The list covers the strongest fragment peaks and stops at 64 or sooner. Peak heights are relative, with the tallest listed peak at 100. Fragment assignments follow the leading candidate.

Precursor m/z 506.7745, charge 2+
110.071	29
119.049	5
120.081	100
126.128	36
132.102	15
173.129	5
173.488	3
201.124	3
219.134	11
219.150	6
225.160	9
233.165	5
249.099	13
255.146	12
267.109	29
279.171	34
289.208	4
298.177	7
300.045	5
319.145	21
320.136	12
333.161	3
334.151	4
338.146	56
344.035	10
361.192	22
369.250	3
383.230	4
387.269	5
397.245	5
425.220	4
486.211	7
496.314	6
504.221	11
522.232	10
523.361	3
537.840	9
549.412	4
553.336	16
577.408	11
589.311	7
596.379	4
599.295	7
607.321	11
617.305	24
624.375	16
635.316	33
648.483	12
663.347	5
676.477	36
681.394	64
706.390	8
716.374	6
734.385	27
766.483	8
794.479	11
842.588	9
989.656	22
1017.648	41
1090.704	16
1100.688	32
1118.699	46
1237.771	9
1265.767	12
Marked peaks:
  132.102 y_1 +I
  279.171 y_2 +F
  267.109 b_2 +EH
  338.146 b_3 +A
  522.232 b_5 +PS
  635.316 b_6 +I
  734.385 b_7 +V
  249.099 b_2-H2O
  320.136 b_3-H2O
  504.221 b_5-H2O
  617.305 b_6-H2O
  716.374 b_7-H2O
  607.321 a_6
  706.390 a_7
  298.177 internal PSI
  397.245 internal PSIV
  110.071 imm(H)
  120.081 imm(F)
Call: EHAPSIVFI, 99%
Modifications: none
Precursor mass error: -4.4 ppm
Intensity explained: 42%
From protein: 26S proteasome regulatory subunit 4 (PSMC1, P62191)
Taxon: Homo sapiens
Measured neutral mass: 1011.534 Da
Residues whose order the peaks leave open: E1-H2, P4-S5

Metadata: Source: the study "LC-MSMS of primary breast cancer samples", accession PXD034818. Sample from Homo sapiens. Recorded for this sample: material: primary breast tumour tissue; clinical group: breast cancer; treatment: none (no chemotherapy before resection); extract: MHC class I-associated peptides. The experiment did not involve protease digestion of the sample. The instrument in this experiment was Orbitrap Fusion.